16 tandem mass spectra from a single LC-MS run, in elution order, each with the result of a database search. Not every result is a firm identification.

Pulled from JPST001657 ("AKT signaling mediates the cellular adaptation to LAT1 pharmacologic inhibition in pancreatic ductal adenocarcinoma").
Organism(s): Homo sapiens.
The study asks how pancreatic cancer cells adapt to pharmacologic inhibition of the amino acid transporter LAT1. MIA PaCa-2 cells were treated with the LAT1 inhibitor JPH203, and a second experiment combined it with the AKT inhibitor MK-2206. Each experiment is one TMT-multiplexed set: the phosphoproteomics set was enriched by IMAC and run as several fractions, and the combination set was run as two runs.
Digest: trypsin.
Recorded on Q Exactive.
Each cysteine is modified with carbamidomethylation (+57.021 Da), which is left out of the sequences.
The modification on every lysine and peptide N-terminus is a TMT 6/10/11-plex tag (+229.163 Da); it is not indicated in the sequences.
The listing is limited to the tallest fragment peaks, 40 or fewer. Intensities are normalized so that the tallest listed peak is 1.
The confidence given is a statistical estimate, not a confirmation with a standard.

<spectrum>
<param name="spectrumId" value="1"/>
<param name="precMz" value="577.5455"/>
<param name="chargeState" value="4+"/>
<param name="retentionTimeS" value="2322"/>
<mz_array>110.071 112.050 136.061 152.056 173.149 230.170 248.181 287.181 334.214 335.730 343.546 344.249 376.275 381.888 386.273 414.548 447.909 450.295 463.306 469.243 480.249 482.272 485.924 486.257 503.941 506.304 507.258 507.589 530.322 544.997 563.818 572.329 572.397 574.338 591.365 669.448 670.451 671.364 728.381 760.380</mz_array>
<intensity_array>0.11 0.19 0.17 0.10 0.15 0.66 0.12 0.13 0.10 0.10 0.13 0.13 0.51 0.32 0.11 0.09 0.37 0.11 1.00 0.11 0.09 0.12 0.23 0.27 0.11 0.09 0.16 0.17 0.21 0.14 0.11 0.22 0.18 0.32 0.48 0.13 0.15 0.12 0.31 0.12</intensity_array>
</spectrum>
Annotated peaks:
| m/z | ion |
|---|---|
| 230.170 | cleaved tag |
| 287.181 | y3-H2O^2 |
| 376.275 | y1 |
| 386.273 | b1 |
| 414.548 | b6^3 |
| 450.295 | b4-H3PO4^2 |
| 463.306 | y2 |
| 572.329 | b6-H3PO4^2 |
| 574.338 | y3-NH3 |
| 591.365 | y3 |
| 760.380 | b9-H3PO4^2 |
Likeliest peptide: RSKS[+79.9663]EDM[+15.9949]DNVQSK - 0.55; else RS[+79.9663]KSEDM[+15.9949]DNVQSK - 0.45
Taxon: Homo sapiens

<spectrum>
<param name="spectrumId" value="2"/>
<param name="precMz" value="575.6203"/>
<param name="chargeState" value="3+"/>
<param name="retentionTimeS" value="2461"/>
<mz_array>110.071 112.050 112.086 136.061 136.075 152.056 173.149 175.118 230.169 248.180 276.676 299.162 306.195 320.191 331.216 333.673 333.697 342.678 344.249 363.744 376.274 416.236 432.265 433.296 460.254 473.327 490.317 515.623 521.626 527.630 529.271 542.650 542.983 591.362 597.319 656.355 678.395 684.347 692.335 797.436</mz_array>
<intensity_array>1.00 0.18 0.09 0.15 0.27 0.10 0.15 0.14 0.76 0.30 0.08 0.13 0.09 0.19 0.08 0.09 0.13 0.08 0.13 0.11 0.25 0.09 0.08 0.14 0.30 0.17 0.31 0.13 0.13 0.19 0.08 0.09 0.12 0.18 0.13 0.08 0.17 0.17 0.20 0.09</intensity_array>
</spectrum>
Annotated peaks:
| m/z | ion |
|---|---|
| 112.086 | imm. R-NH3 |
| 136.075 | imm. Y |
| 230.169 | cleaved tag |
| 276.676 | b3-H3PO4^2 |
| 320.191 | b4-H3PO4^2 |
| 376.274 | y1 |
| 433.296 | y2 |
| 490.317 | y3 |
| 591.362 | y4 |
| 678.395 | y5 |
Likeliest peptide: RPS[+79.9663]SM[+15.9949]YSTGGK - 0.85; else RPSS[+79.9663]M[+15.9949]YSTGGK - 0.15
Mods: phosphorylation on S3 and oxidation on M5; Monoisotopic mass: 1723.8370 Da; Explained intensity: 33%; Taxon: Homo sapiens

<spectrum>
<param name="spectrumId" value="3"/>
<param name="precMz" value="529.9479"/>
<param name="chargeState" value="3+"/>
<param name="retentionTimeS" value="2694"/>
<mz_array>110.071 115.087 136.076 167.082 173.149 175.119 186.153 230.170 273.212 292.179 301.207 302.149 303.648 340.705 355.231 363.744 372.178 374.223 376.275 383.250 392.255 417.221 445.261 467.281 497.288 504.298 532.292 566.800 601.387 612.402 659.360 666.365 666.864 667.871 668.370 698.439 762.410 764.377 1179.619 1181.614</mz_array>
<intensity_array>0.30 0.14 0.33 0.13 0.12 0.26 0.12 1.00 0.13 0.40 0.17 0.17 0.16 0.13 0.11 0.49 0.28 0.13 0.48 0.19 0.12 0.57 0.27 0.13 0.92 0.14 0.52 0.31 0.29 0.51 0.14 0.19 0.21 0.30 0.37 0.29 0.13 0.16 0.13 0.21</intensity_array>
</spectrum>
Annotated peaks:
| m/z | ion |
|---|---|
| 136.076 | imm. Y |
| 230.170 | cleaved tag |
| 355.231 | y4-NH3^2 |
| 363.744 | y4^2 |
| 374.223 | b2 |
| 376.275 | y1 |
| 445.261 | b3 |
| 497.288 | p-H3PO4^3 |
| 504.298 | a4 |
| 532.292 | b4 |
| 612.402 | y3-NH3 |
| 764.377 | b6-H3PO4 |
Likeliest peptide: GSASYS[+79.9663]PPRK - 0.95
Mods: phosphorylation on S6; Monoisotopic mass: 1586.8224 Da; Explained intensity: 45%; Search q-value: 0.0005; Taxon: Homo sapiens

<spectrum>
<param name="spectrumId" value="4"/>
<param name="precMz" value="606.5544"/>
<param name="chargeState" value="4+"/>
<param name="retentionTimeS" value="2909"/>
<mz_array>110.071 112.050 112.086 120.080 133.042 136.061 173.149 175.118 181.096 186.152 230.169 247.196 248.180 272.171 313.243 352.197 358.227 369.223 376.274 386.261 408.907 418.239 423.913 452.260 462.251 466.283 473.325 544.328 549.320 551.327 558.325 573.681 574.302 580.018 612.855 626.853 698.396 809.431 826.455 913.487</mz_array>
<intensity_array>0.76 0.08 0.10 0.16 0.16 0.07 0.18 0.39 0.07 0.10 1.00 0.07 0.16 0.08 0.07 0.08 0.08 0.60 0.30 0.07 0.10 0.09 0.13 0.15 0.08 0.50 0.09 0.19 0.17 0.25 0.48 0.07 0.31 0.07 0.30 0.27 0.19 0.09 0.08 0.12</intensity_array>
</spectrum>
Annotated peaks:
| m/z | ion |
|---|---|
| 110.071 | imm. H |
| 112.086 | imm. R-NH3 |
| 120.080 | imm. F |
| 133.042 | imm. C(cam) |
| 175.118 | y1 |
| 230.169 | cleaved tag |
| 272.171 | y2 |
| 352.197 | y3-NH3 |
| 358.227 | b1 |
| 369.223 | y3 |
| 418.239 | b7^3 |
| 452.260 | y4-H3PO4 |
| 466.283 | b4^2 |
| 549.320 | b6-H2O^2 |
| 551.327 | y5-H3PO4 |
| 558.325 | b6^2 |
| 574.302 | b3 |
| 626.853 | b7^2 |
| 698.396 | y6-H3PO4 |
| 826.455 | y7-H3PO4 |
| 913.487 | y8-H3PO4 |
Likeliest peptide: QTDKPSHCSQFVT[+79.9663]PPR - 0.99
Mods: phosphorylation on T13; Monoisotopic mass: 2422.1870 Da; Explained intensity: 72%; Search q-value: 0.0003; Taxon: Homo sapiens

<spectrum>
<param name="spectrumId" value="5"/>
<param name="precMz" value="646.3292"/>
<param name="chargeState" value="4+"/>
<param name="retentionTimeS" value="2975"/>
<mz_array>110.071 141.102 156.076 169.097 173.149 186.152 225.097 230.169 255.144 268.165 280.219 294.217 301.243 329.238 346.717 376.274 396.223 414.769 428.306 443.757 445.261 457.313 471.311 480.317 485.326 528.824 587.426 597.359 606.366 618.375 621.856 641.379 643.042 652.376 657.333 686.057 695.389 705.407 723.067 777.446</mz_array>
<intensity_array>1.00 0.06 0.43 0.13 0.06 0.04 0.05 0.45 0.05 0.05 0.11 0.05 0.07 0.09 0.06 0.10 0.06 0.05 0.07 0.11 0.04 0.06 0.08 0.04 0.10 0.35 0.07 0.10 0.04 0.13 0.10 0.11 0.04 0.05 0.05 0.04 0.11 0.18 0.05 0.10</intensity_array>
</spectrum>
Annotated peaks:
| m/z | ion |
|---|---|
| 110.071 | imm. H |
| 230.169 | cleaved tag |
| 268.165 | int PAV |
| 301.243 | a1 |
| 329.238 | b1 |
| 376.274 | y1 |
| 396.223 | int PAVQ |
| 428.306 | b2 |
| 485.326 | b3 |
| 618.375 | y4 |
| 641.379 | b5-H3PO4 |
| 705.407 | y5 |
Likeliest peptide: VVGSS[+79.9663]PGHPAVQVESHSGGQK - 0.60; else VVGS[+79.9663]SPGHPAVQVESHSGGQK - 0.15; else VVGSSPGHPAVQVES[+79.9663]HSGGQK - 0.10
Taxon: Homo sapiens

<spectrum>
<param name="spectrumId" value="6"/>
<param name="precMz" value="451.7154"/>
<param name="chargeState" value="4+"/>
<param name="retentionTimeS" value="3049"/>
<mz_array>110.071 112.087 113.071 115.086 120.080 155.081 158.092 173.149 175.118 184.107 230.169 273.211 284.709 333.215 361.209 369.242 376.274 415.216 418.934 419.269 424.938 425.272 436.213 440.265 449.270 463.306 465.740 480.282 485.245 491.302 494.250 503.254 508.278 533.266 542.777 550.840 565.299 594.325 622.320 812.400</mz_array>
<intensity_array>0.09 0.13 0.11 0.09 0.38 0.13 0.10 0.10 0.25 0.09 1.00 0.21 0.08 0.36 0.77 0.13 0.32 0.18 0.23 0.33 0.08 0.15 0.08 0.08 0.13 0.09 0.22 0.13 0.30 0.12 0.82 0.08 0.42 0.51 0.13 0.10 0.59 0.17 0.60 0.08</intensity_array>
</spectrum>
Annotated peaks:
| m/z | ion |
|---|---|
| 112.087 | imm. R-NH3 |
| 120.080 | imm. F |
| 155.081 | int GP |
| 158.092 | y1-NH3 |
| 175.118 | y1 |
| 230.169 | cleaved tag |
| 333.215 | a1 |
| 361.209 | b1 |
| 415.216 | y8-H3PO4^2 |
| 436.213 | y4 |
| 465.740 | y9-H3PO4^2 |
| 480.282 | a2 |
| 494.250 | y10-H3PO4^2 |
| 508.278 | b2 |
| 533.266 | y5 |
| 542.777 | y11-H3PO4^2 |
| 565.299 | b3 |
| 594.325 | a4 |
| 622.320 | b4 |
Likeliest peptide: MFGGPGTAS[+79.9663]RPSSSR - 0.90; else MFGGPGT[+79.9663]ASRPSSSR - 0.10
Mods: phosphorylation on S9; Monoisotopic mass: 1802.8338 Da; Explained intensity: 70%; Taxon: Homo sapiens

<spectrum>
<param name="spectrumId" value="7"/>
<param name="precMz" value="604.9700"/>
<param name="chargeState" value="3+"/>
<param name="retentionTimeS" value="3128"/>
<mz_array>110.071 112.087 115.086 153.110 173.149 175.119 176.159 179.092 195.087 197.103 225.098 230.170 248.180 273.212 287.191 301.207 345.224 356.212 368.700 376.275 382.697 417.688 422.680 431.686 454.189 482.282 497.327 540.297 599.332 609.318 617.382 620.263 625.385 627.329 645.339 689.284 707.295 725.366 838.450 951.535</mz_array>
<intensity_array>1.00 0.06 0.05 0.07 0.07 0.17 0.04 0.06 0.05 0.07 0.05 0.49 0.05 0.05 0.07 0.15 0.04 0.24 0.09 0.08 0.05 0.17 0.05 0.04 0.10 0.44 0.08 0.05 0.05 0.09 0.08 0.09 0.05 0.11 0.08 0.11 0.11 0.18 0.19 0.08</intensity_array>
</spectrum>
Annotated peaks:
| m/z | ion |
|---|---|
| 110.071 | imm. H |
| 112.087 | imm. R-NH3 |
| 175.119 | y1 |
| 195.087 | int HG |
| 197.103 | int SH-CO |
| 225.098 | int SH |
| 230.170 | cleaved tag |
| 287.191 | b1 |
| 345.224 | y3 |
| 356.212 | b2-H3PO4 |
| 382.697 | b6-H3PO4^2 |
| 422.680 | b6-H2O^2 |
| 431.686 | b6^2 |
| 454.189 | b2 |
| 482.282 | y4 |
| 540.297 | b4-H3PO4 |
| 620.263 | b4-H2O |
| 627.329 | b5-H3PO4 |
| 707.295 | b5-H2O |
| 725.366 | y7 |
| 838.450 | y8 |
| 951.535 | y9 |
Likeliest peptide: GS[+79.9663]PSSHLLGADHGLR - 0.99
Mods: phosphorylation on S2; Monoisotopic mass: 1811.8883 Da; Explained intensity: 73%; Taxon: Homo sapiens

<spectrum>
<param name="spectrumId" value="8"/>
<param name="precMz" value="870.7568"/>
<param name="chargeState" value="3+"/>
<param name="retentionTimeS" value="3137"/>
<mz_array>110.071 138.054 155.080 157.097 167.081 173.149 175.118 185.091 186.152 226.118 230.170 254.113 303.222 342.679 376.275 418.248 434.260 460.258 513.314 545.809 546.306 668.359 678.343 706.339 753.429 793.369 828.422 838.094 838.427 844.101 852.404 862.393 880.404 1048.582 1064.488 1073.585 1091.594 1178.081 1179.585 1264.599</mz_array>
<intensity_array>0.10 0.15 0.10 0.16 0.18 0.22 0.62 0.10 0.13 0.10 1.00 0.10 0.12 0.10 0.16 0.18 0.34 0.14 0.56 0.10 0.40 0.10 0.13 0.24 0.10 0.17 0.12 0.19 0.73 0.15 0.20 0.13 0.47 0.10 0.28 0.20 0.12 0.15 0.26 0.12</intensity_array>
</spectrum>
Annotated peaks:
| m/z | ion |
|---|---|
| 155.080 | int PG |
| 157.097 | int SP-CO |
| 167.081 | int SP-H2O |
| 175.118 | y1 |
| 185.091 | int SP |
| 226.118 | int PQ |
| 230.170 | cleaved tag |
| 303.222 | a1 |
| 418.248 | b2 |
| 434.260 | y7^2 |
| 513.314 | y4 |
| 545.809 | y10-H2O^2 |
| 546.306 | b3 |
| 668.359 | y13-H3PO4^2 |
| 678.343 | a4 |
| 706.339 | b4 |
| 753.429 | y6-NH3 |
| 793.369 | b5 |
| 838.094 | p-H3PO4^3 |
| 852.404 | a6 |
| 862.393 | b6-H2O |
| 880.404 | b6 |
| 1064.488 | b8 |
| 1091.594 | y10-NH3 |
| 1264.599 | b10 |
Likeliest peptide: TSQCSSPSLSAS[+79.9663]PGSPTRPQIR - 0.50; else TSQCSSPSLSASPGS[+79.9663]PTRPQIR - 0.40; else TSQCSSPSLS[+79.9663]ASPGSPTRPQIR - 0.05
Taxon: Homo sapiens

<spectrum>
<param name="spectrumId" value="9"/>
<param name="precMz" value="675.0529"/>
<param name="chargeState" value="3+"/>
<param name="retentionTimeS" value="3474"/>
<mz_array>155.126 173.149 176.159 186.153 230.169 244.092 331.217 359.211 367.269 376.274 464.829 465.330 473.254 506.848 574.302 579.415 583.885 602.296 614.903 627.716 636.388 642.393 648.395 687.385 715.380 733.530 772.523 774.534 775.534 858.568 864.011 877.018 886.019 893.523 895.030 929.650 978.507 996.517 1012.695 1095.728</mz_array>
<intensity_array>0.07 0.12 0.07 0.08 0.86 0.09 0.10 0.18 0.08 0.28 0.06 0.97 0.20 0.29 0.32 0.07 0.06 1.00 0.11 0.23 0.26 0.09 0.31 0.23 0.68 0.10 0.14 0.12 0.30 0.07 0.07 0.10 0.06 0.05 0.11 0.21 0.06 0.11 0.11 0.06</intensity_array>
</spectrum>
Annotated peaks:
| m/z | ion |
|---|---|
| 230.169 | cleaved tag |
| 244.092 | int NE |
| 331.217 | a1 |
| 359.211 | b1 |
| 367.269 | y2^2 |
| 376.274 | y1 |
| 465.330 | y4^2 |
| 473.254 | b2 |
| 506.848 | y5-H3PO4^2 |
| 574.302 | a3 |
| 602.296 | b3 |
| 642.393 | p-H3PO4^3 |
| 687.385 | a4 |
| 715.380 | b4 |
| 733.530 | y2 |
| 929.650 | y4 |
| 996.517 | b7-H3PO4 |
| 1012.695 | y5-H3PO4 |
Likeliest peptide: ENELPTT[+79.9663]PVKK - 0.98
Mods: phosphorylation on T7; Monoisotopic mass: 2022.1371 Da; Explained intensity: 70%; Taxon: Homo sapiens

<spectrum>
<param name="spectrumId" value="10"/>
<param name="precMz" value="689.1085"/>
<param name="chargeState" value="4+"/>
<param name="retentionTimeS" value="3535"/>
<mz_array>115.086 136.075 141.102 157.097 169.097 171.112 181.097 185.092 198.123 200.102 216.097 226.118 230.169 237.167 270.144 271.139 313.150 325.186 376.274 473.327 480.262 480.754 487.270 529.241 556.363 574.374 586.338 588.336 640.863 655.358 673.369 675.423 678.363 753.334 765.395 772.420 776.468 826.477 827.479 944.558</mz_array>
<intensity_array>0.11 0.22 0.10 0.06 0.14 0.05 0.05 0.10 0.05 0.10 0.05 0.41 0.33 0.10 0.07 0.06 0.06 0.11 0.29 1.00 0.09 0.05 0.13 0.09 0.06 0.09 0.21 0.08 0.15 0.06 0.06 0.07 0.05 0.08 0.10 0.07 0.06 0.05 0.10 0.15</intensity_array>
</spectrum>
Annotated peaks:
| m/z | ion |
|---|---|
| 141.102 | int PA-CO |
| 157.097 | int SP-CO |
| 169.097 | int PA |
| 185.092 | int SP |
| 198.123 | int PQ-CO |
| 200.102 | int QA |
| 216.097 | int SQ |
| 226.118 | int PQ |
| 230.169 | cleaved tag |
| 237.167 | y2^2 |
| 270.144 | int PAT |
| 271.139 | int QAA |
| 313.150 | int SPQ |
| 325.186 | int PQV |
| 376.274 | y1 |
| 473.327 | y2 |
| 487.270 | b3-H3PO4 |
| 556.363 | y3-H2O |
| 574.374 | y3 |
| 673.369 | b5-H3PO4 |
| 675.423 | y4 |
| 753.334 | b5-H2O |
| 776.468 | y5 |
| 944.558 | y7 |
Likeliest peptide: STS[+79.9663]VSSQAAQAASPQVPATTTPK - 0.35; else ST[+79.9663]SVSSQAAQAASPQVPATTTPK - 0.30; else S[+79.9663]TSVSSQAAQAASPQVPATTTPK - 0.15; else something unlisted - 0.20
Taxon: Homo sapiens

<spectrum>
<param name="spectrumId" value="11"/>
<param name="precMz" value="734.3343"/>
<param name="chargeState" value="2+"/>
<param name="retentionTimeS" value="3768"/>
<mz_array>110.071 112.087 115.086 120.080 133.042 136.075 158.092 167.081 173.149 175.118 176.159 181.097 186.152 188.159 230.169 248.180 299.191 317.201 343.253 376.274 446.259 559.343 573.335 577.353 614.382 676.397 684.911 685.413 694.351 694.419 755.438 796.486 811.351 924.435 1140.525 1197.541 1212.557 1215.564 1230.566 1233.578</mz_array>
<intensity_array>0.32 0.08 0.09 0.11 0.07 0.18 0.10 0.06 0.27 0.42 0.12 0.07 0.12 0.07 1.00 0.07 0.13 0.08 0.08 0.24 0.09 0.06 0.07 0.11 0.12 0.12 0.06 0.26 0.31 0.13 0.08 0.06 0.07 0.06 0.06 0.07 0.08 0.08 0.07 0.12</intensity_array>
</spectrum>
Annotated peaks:
| m/z | ion |
|---|---|
| 112.087 | imm. R-NH3 |
| 120.080 | imm. F |
| 133.042 | imm. C(cam) |
| 136.075 | imm. Y |
| 158.092 | y1-NH3 |
| 175.118 | y1 |
| 230.169 | cleaved tag |
| 446.259 | b2-H3PO4 |
| 559.343 | b3-H3PO4 |
| 811.351 | y6 |
| 924.435 | y7 |
Likeliest peptide: S[+79.9663]FLYCNQAR - 0.90
Mods: phosphorylation on S1; Monoisotopic mass: 1466.6580 Da; Explained intensity: 39%; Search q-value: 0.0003; Taxon: Homo sapiens

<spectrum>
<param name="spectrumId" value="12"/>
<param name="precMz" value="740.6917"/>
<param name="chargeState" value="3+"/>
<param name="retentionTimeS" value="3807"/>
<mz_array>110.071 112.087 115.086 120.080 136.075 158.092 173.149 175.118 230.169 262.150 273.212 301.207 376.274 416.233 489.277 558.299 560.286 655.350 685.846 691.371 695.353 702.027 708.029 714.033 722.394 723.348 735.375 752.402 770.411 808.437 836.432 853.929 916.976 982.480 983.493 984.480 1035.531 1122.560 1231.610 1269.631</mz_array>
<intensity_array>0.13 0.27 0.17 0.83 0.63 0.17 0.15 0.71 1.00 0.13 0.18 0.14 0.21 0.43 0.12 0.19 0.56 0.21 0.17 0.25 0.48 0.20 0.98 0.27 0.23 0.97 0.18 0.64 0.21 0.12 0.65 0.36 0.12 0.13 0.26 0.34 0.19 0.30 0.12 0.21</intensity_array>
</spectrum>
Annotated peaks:
| m/z | ion |
|---|---|
| 112.087 | imm. R-NH3 |
| 120.080 | imm. F |
| 136.075 | imm. Y |
| 158.092 | y1-NH3 |
| 175.118 | y1 |
| 230.169 | cleaved tag |
| 262.150 | y2 |
| 273.212 | a1 |
| 301.207 | b1 |
| 416.233 | b2 |
| 489.277 | y4 |
| 558.299 | y5-H3PO4 |
| 560.286 | b4 |
| 655.350 | y6-H3PO4 |
| 685.846 | b11^2 |
| 695.353 | a5 |
| 708.029 | p-H3PO4^3 |
| 723.348 | b5 |
| 752.402 | y7-H3PO4 |
| 808.437 | a6 |
| 836.432 | b6 |
| 853.929 | y16-H3PO4^2 |
| 983.493 | b7 |
Likeliest peptide: ADSGYLFSGSRPPS[+79.9663]QVSR - 0.95
Mods: phosphorylation on S14; Monoisotopic mass: 2219.0575 Da; Explained intensity: 75%; Taxon: Homo sapiens

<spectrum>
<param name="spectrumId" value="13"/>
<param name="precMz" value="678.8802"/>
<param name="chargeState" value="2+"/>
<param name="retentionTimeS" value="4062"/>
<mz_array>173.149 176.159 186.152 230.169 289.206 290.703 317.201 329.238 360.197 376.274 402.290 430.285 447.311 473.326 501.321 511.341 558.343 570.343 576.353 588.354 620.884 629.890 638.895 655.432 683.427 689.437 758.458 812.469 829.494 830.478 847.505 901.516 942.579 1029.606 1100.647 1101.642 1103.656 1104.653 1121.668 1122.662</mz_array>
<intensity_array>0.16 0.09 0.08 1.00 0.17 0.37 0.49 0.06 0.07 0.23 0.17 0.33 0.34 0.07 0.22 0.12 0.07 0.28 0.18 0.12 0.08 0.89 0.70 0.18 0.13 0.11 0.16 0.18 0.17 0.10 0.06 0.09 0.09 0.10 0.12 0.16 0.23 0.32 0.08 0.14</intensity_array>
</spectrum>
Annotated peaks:
| m/z | ion |
|---|---|
| 230.169 | cleaved tag |
| 289.206 | a1 |
| 317.201 | b1 |
| 376.274 | y1 |
| 402.290 | a2 |
| 430.285 | b2 |
| 447.311 | y2 |
| 473.326 | a3 |
| 501.321 | b3 |
| 558.343 | y3-H2O |
| 570.343 | b4-H3PO4 |
| 576.353 | y3 |
| 629.890 | p-H3PO4^2 |
| 683.427 | b5-H3PO4 |
| 689.437 | y4 |
| 758.458 | y5-H3PO4 |
| 812.469 | b6-H3PO4 |
| 829.494 | y6-H3PO4 |
| 942.579 | y7-H3PO4 |
Likeliest peptide: SLAS[+79.9663]IEAK - 0.99
Mods: phosphorylation on S4; Monoisotopic mass: 1355.7467 Da; Explained intensity: 61%; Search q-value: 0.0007; Taxon: Homo sapiens

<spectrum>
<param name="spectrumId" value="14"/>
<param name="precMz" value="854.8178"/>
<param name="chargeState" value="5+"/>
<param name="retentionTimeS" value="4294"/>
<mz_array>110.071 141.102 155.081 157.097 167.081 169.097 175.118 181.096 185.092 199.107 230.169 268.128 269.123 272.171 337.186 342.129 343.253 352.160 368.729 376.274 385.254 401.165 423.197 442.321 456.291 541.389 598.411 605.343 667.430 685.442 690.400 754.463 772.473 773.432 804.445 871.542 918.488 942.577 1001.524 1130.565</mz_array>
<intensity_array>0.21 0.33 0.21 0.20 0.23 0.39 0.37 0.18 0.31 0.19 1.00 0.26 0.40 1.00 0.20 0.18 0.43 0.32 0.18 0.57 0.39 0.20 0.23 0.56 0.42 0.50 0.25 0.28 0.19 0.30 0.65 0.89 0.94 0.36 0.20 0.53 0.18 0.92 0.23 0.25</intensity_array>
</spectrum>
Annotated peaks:
| m/z | ion |
|---|---|
| 110.071 | imm. H |
| 141.102 | int AP-CO |
| 155.081 | int PG |
| 157.097 | int VG |
| 167.081 | int PS-H2O |
| 169.097 | int AP |
| 175.118 | y1 |
| 181.096 | int PT-H2O |
| 185.092 | int PS |
| 199.107 | int PT |
| 230.169 | cleaved tag |
| 269.123 | int PGN |
| 272.171 | y2 |
| 343.253 | b1 |
| 385.254 | y3 |
| 401.165 | int PTSD |
| 442.321 | b2 |
| 456.291 | y4 |
| 541.389 | b3 |
| 598.411 | b4 |
| 667.430 | b5-H2O |
| 685.442 | b5 |
| 690.400 | y6 |
| 754.463 | b6-H2O |
| 772.473 | b6 |
| 804.445 | y7 |
| 871.542 | b7 |
| 918.488 | y8 |
| 942.577 | b8 |
| 1001.524 | y9-CH4SO |
| 1130.565 | y10-CH4SO |
Likeliest peptide: IVVGSSVAPGNTAPS[+79.9663]PSSPTSPTSDATTSLEM[+15.9949]NNPHAIPR - 0.20; else IVVGSSVAPGNTAPSPSS[+79.9663]PTSPTSDATTSLEM[+15.9949]NNPHAIPR - 0.15; else IVVGSSVAPGNTAPSPSSPTS[+79.9663]PTSDATTSLEM[+15.9949]NNPHAIPR - 0.15; else IVVGSSVAPGNTAPSPSSPTSPTS[+79.9663]DATTSLEM[+15.9949]NNPHAIPR - 0.05; else something unlisted - 0.45

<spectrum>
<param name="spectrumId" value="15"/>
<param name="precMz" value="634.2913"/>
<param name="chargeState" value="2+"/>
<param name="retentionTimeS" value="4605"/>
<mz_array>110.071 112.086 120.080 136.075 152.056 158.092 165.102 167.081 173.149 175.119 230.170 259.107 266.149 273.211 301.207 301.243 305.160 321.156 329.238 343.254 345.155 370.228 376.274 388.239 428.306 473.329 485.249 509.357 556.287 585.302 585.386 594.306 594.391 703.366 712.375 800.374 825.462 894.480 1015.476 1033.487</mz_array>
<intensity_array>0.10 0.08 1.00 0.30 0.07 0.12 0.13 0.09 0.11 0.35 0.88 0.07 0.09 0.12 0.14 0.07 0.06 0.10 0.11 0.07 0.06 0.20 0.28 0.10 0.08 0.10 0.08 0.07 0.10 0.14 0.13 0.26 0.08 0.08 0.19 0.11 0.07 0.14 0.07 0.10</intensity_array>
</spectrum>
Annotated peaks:
| m/z | ion |
|---|---|
| 112.086 | imm. R-NH3 |
| 120.080 | imm. F |
| 136.075 | imm. Y |
| 158.092 | y1-NH3 |
| 175.119 | y1 |
| 230.170 | cleaved tag |
| 273.211 | a1 |
| 301.207 | b1 |
| 305.160 | y2-NH3 |
| 370.228 | b2-H3PO4 |
| 485.249 | y3 |
| 585.302 | p-H3PO4^2 |
| 800.374 | y6 |
Likeliest peptide: AS[+79.9663]PMSYFR - 0.90; else ASPMS[+79.9663]YFR - 0.05
Mods: phosphorylation on S2; Monoisotopic mass: 1266.5671 Da; Explained intensity: 55%; Taxon: Homo sapiens

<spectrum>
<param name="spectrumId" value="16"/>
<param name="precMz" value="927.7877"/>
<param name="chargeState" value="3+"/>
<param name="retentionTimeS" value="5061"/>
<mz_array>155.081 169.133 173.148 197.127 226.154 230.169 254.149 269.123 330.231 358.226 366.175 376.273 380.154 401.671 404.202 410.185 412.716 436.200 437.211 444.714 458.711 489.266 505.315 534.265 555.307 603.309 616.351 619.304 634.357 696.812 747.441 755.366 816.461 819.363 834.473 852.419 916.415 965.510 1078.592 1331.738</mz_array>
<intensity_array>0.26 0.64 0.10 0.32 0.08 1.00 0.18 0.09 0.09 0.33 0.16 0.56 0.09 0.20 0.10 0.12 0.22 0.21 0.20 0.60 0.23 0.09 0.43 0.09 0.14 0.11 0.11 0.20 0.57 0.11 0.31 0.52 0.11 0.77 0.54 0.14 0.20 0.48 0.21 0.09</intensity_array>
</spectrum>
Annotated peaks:
| m/z | ion |
|---|---|
| 155.081 | int PG |
| 169.133 | int PV-CO |
| 197.127 | int PV |
| 230.169 | cleaved tag |
| 254.149 | int GPV |
| 269.123 | int PGN |
| 330.231 | a1 |
| 358.226 | b1 |
| 366.175 | int PPGN |
| 376.273 | y1 |
| 437.211 | int PPGNA |
| 489.266 | b2 |
| 505.315 | y2 |
| 534.265 | int PPPGNA |
| 603.309 | b3 |
| 616.351 | y3-H2O |
| 634.357 | y3 |
| 747.441 | y4 |
| 816.461 | y5-H2O |
| 819.363 | b5-H3PO4 |
| 834.473 | y5 |
| 916.415 | b6-H3PO4 |
| 965.510 | y6 |
| 1078.592 | y7 |
| 1331.738 | y10 |
Likeliest peptide: QMNM[+15.9949]S[+79.9663]PPPGNAGPVIMSIEEK - 0.85; else QM[+15.9949]NMS[+79.9663]PPPGNAGPVIMSIEEK - 0.10
Mods: oxidation on M4 and phosphorylation on S5; Monoisotopic mass: 2780.3354 Da; Explained intensity: 72%; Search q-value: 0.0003